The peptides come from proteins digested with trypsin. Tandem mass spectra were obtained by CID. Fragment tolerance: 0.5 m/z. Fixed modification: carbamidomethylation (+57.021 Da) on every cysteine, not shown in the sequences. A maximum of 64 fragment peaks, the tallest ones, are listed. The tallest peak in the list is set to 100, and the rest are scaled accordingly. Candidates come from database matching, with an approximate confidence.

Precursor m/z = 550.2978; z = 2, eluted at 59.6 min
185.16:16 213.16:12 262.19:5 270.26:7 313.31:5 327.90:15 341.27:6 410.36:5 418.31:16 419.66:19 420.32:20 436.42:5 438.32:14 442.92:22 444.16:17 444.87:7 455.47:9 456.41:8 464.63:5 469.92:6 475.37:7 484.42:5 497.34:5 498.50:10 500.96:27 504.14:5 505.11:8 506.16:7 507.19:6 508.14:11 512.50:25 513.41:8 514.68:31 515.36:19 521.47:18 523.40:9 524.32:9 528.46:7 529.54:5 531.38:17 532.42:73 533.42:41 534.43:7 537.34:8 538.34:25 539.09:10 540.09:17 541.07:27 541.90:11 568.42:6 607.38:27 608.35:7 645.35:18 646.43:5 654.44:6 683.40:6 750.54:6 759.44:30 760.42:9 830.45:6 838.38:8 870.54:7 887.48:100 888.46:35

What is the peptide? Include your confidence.
1. VLGANLNGGER 99%

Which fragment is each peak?
887.48 y9
532.42 y5
888.46 y9 iso1
759.44 y7
500.96 y10^2
645.35 y6
185.16 a2
418.31 y4
438.32 b5-NH3
213.16 b2
760.42 y7 iso1
870.54 y9-NH3
270.26 b3
830.45 y8
341.27 b4
568.42 b6
654.44 a7
313.31 a4
646.43 y6 iso1

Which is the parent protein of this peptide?
Adipocyte enhancer-binding protein 1 (AEBP1, Q8IUX7), residues 757 to 767.